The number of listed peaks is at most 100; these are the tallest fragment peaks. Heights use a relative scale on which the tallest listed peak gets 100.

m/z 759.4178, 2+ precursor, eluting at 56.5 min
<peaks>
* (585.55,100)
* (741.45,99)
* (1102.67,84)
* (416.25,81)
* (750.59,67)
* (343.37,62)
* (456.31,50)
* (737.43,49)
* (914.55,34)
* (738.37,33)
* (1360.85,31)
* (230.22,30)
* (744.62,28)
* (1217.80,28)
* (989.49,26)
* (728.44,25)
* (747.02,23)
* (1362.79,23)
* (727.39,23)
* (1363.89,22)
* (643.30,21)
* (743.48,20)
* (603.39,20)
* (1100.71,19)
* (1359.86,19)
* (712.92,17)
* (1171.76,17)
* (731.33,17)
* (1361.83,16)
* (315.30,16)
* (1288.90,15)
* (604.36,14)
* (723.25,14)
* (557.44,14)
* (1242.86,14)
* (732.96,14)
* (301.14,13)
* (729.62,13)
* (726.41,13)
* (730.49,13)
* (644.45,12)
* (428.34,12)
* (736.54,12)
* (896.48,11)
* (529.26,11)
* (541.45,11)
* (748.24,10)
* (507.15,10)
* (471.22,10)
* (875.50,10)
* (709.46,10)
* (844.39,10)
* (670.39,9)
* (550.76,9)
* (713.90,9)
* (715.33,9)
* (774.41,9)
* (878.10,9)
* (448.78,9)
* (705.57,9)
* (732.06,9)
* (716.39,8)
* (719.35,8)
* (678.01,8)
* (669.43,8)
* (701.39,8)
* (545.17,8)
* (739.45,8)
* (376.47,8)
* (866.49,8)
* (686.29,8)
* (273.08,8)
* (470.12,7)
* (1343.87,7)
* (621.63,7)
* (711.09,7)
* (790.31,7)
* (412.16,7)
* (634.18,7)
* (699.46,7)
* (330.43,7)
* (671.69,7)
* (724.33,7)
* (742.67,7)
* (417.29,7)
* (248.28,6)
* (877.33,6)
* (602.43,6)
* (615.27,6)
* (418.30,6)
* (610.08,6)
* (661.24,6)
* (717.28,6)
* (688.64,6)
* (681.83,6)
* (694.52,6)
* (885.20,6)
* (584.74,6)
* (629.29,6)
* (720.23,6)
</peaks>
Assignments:
y6+ 774.41
y7+ 875.50
y8+ 989.49
y9+ 1102.67
y10+ 1217.80
b1+ 301.14
b2+ 416.25
b3+ 529.26
b4+ 643.30
b5+ 744.62
b6+ 914.55
b7+ 1100.71
b8+ 1171.76
b9+ 1242.86
b10+ 1343.87
b5-H2O+ 726.41
b5-NH3+ 727.39
b6-H2O+ 896.48
a4+ 615.27
p-H2O++ 750.59
b2+ 13C 417.29
Best match: [+229.1629]-ADINTK[+42.0106]WAATR [99%]
Chemical formula: C64[13C]4H109N18[15N]O20
Matched intensity: 31%
Cleavages seen: 10 of 10
Protein: Large ribosomal subunit protein eL14 (RPL14, P50914)
Taxon: Homo sapiens
Residues the ladder does not order: none

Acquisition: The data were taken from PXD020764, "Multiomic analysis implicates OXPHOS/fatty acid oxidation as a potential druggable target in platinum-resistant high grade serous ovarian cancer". The analysed material came from Homo sapiens. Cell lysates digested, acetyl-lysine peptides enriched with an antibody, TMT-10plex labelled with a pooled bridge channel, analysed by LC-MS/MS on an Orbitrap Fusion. Sample conditions: material: cells; health: high grade serous ovarian cancer; extract: acetyl-lysine peptide enrichment (acetylome); multiplexed conditions: cell line pairs (platinum-sensitive and resistant), carboplatin 8 h, 24 h or vehicle, plus bridge channel. The proteins underwent trypsin digestion. Mass spectrometer Orbitrap Fusion, fragmentation CID. Fragment tolerance: 0.5 m/z.